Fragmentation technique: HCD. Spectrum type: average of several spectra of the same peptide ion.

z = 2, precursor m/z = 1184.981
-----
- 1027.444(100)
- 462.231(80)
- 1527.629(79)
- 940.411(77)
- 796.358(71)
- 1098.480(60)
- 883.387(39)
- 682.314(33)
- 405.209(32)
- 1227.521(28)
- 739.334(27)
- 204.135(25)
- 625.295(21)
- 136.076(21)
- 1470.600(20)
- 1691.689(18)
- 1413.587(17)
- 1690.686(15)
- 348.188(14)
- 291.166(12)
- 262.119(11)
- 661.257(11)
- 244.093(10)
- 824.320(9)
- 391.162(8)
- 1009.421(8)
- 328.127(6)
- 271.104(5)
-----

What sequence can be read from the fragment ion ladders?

Precursor: m/z 1184.981; charge: 2+; neutral mass: 2367.947 Da.

In the y series, reading runs from the C-terminus and begins at water plus a proton (19.018):
y2 204.135: +185.117 = a mass that would fit G + K
y3 291.166: +87.031 = S
y4 348.188: +57.022 = G
y5 405.209: +57.021 = G
y6 462.231: +57.022 = G
y7 625.295: +163.064 = Y
y8 682.314: +57.019 = G
y9 739.334: +57.020 = G
y10 796.358: +57.024 = G
y11 883.387: +87.029 = S
y12 940.411: +57.024 = G
y13 1027.444: +87.033 = S
y14 1098.480: +71.036 = A
y15 1227.521: +129.041 = E
y ion 1413.587: +186.066 = a mass that would fit W, or A + D, or E + G
y ion 1470.600: +57.013 = G
y ion 1527.629: +57.029 = G
y ion 1690.686: +163.057 = Y
Between the last y ion and the whole peptide (MH+): 678.27 = an unread stretch

The b-ion series, read from the N-terminus, with a start of 1.007 (one proton):
b ion 262.119: +261.112 = a mass that would fit F + N
b ion 391.162: +129.043 = E

Across the two ladders, b 391.162 to the complement of y 1690.686: 288.11 = an unread stretch

Together the steps give [261.112 Da]E[288.11 Da]YGG[186.066 Da]EASGSGGGYGGGS[185.117 Da], with each open stretch written as its mass.

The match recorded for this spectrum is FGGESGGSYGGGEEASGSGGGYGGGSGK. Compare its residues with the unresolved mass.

261.112 Da is FGG, whose residues add up to 261.111.
288.11 Da is SGGS, whose residues add up to 288.107.
186.066 Da is GE, whose residues add up to 186.064.
185.117 Da is GK, whose residues add up to 185.116.
The peptide's calculated mass is 2367.948 Da.

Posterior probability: 99%
Peak labels: 136.076 immonium Y | 204.135 y2+ | 244.093 int. GGE | 262.119 b3+ | 291.166 y3+ | 348.188 y4+ | 391.162 b4+ | 405.209 y5+ | 462.231 y6+ | 625.295 y7+ | 661.257 b8-H2O+ | 682.314 y8+ | 739.334 y9+ | 796.358 y10+ | 824.320 b9-H2O+ | 883.387 y11+ | 940.411 y12+ | 1027.444 y13+ | 1098.480 y14+ | 1227.521 y15+ | 1413.587 y17+ | 1470.600 y18+ | 1527.629 y19+ | 1690.686 y20+ | 1691.689 y20+ M+1